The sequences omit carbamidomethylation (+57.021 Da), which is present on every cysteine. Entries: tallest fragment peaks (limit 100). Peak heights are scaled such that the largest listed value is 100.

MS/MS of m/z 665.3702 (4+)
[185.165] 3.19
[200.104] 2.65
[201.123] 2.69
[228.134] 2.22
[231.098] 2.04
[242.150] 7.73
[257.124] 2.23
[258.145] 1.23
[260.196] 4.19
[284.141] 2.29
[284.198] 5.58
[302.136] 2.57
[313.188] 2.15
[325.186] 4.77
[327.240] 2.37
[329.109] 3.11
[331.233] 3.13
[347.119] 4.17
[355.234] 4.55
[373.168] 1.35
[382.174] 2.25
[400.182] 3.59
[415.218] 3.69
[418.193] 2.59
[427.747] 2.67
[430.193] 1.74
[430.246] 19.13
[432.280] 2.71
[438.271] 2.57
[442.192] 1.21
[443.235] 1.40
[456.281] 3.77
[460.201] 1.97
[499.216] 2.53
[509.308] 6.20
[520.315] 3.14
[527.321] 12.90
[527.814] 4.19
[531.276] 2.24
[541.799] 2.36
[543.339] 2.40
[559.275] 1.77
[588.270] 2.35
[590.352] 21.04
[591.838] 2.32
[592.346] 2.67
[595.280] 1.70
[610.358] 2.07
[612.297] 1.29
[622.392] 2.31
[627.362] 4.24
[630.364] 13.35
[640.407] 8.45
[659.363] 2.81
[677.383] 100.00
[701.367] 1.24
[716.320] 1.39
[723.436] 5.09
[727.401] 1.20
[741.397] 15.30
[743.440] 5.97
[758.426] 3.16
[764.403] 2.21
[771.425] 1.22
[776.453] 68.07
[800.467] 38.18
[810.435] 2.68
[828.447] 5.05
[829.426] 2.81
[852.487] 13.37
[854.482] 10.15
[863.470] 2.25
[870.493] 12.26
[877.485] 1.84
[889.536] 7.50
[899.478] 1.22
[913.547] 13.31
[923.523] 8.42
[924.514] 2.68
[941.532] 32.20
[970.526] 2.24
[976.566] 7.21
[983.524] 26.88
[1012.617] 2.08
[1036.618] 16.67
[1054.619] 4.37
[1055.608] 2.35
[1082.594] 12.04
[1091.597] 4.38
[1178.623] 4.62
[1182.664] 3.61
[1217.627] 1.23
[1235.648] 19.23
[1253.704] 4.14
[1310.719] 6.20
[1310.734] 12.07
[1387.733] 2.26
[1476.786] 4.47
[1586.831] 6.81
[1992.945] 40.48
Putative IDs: {"LGIATALTEALQAGIGSDSLVSASTALK": 0.99}
PTMs: none
Molecular formula: C115H200N30O41
Monoisotopic mass: 2657.4487 Da
Precursor error: +1.1 ppm
Explained intensity: 60%
Order not fixed by the main ion series: L1-I3, T8-E9, A23-S24, L27-K28
Assignments: 200.104 = int(QA), 201.123 = int(SL), 228.134 = int(GIG), 231.098 = int(TE), 242.150 = int(LQ), 257.124 = int(QAG), 258.145 = int(IGS), 260.196 = y2, 284.198 = b3, 302.136 = int(TEA), 313.188 = int(ALQ), 327.240 = a4, 331.233 = y3, 347.119 = int(GSDS), 355.234 = b4, 415.218 = int(ALTE), 432.280 = y4, 438.271 = b5-H2O, 456.281 = b5, 509.308 = b6-H2O, 527.321 = b6, 590.352 = y6, 622.392 = b7-H2O, 640.407 = b7, 677.383 = y7, 723.436 = b8-H2O, 776.453 = y8, 852.487 = b9-H2O, 870.493 = b9, 889.536 = y9, 923.523 = b10-H2O, 941.532 = b10, 976.566 = y10, 1036.618 = b11-H2O, 1054.619 = b11, 1091.597 = y11, 1178.623 = y12, 1182.664 = b12, 1217.627 = y13-H2O, 1235.648 = y13, 1253.704 = b13, 1310.734 = b14, 1387.733 = y15-H2O, 1476.786 = y16, 1586.831 = y17-H2O

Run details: The sample material stems from Arabidopsis thaliana. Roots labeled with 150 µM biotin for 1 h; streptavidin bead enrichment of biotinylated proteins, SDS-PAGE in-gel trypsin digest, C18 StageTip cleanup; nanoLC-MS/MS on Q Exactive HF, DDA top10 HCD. Recorded for this sample: strain: Col-0; material: root; treatment: biotin 150 µM, 1 h; extract: streptavidin pull-down of biotinylated proteins. Protease: trypsin. Analysis was carried out on Q Exactive HF. Fragments with a clear isotope pattern were recalculated as singly charged ions.